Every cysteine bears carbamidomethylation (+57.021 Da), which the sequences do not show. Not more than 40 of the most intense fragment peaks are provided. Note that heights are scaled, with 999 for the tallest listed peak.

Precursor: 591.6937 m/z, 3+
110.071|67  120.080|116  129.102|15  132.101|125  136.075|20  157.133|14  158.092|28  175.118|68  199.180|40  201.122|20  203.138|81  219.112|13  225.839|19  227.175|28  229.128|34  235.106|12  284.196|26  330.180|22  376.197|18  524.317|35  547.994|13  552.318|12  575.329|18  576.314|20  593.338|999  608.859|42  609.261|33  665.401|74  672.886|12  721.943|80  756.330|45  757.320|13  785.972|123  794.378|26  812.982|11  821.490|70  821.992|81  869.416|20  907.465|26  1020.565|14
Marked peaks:
  132.101 y_1 +L
  203.138 y_2 +A
  227.175 b_2 +LL
  284.196 b_3 +G
  608.859 b_11++
  665.401 b_12++ +I
  721.943 b_13++ +I
  785.972 b_14++ +Q
  821.490 b_15++ +A
  812.982 b_15-NH3++
  199.180 a_2
  110.071 immonium H
  821.992 b_15++ M+1
Peptide matches: {"LLGIHTQTRPVIIQAL": "90%"}
Precursor mass error: -4.5 ppm
Intensity explained: 33%
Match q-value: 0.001
Observed mass: 1772.059 Da
Peptide ends: one end was not made by the enzyme
Residues the ladder does not order: I4-V11

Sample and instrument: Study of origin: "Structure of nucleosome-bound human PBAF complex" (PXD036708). Species: Homo sapiens. PBAF (expressed in Expi293F cells) mixed 1:1 with acetylated nucleosome plus ADP-BeF3, cross-linked with DSS, acetone precipitated, reduced, alkylated, trypsin digested, C18 desalted; EASY-nLC, Q Exactive DDA, pLink2 analysis. The sample: strain: Expi293F; material: purified recombinant PBAF complex bound to acetylated nucleosome; treatment: DSS cross-linking with ADP-BeF3. The digesting enzyme was trypsin. Fragmentation: HCD; instrument: Q Exactive.